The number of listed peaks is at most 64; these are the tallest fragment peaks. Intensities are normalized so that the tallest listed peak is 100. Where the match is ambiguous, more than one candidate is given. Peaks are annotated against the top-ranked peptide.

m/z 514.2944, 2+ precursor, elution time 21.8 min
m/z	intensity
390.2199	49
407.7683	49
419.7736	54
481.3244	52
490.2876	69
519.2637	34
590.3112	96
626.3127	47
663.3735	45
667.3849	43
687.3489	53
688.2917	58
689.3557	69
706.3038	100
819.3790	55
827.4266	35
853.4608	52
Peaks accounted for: {"y_6": 687.3489, "b_8": 853.4608, "b_7": 667.3849, "y_4": 519.2637}
Suggested sequence: ALRPASAWR
Match confidence: high, 99%
Modified residues: none | Theoretical neutral mass: 1026.5723 Da | Mass error: +1.9 ppm | Share of listed intensity explained: 19% | Backbone bonds with an ion: 4 of 8 | Protein match: Apolipoprotein N-acyltransferase (lnt, Q9AC16) | Species: Caulobacter vibrioides

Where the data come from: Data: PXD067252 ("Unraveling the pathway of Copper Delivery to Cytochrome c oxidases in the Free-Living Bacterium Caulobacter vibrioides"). The sample derives from Caulobacter vibrioides NA1000. Enzyme used for proteolysis: trypsin. Acquisition instrument: timsTOF Pro.